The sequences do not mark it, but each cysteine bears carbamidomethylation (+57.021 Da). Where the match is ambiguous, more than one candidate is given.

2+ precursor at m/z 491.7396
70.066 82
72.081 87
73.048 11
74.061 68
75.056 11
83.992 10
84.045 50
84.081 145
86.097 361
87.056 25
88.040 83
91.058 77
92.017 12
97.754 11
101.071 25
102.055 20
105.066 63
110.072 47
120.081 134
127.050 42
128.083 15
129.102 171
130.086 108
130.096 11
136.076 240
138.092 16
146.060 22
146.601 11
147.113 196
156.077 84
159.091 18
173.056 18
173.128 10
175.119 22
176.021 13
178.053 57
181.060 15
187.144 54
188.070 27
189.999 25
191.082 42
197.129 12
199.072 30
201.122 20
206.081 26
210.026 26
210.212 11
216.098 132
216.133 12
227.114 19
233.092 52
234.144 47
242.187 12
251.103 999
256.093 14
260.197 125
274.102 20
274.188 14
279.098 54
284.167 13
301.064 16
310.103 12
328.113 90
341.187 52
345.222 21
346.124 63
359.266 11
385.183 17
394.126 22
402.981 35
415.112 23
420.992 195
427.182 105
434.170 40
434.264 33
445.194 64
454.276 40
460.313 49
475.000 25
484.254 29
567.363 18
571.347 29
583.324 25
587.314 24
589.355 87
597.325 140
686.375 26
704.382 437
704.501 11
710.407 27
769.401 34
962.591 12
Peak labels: 72.081 is immonium V, 74.061 is immonium T, 84.045 is immonium E-H2O, 84.081 is immonium K-NH3, 86.097 is immonium L/I, 88.040 is a1, 102.055 is immonium E, 129.102 is y1-H2O, 130.086 is y1-NH3, 136.076 is immonium Y, 147.113 is y1, 173.128 is int TV-CO, 201.122 is int TV, 242.187 is y2-H2O, 251.103 is a2, 260.197 is y2, 279.098 is b2, 328.113 is int DET-H2O, 346.124 is int DET, 359.266 is y3, 394.126 is b3, 445.194 is int DETV, 460.313 is y4, 571.347 is y5-H2O, 589.355 is y5, 686.375 is y6-H2O, 704.382 is y6
Proposed sequence: DYDETVIK 0.99
Modifications: none
Monoisotopic mass: 981.4655 Da
Intensity explained: 61%
Cleavages seen: 6 of 7
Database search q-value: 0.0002
Species: Flavobacterium johnsoniae
Precursor neutral mass: 981.465 Da
Stretches of unproven order: D1-Y2

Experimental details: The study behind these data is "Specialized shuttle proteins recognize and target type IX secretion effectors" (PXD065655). Organism: Flavobacterium johnsoniae. Sample conditions: strain: CJ1827 (streptomycin-resistant derivative of ATCC 17061); material: cell lysate; medium: Casitone Yeast Extract (CYE); extract: anti-GFP co-immunoprecipitation after DSSO cross-linking. The proteins were cleaved with trypsin. Instrument used: Q Exactive Plus. Note that fragments of known charge are reported as if singly charged.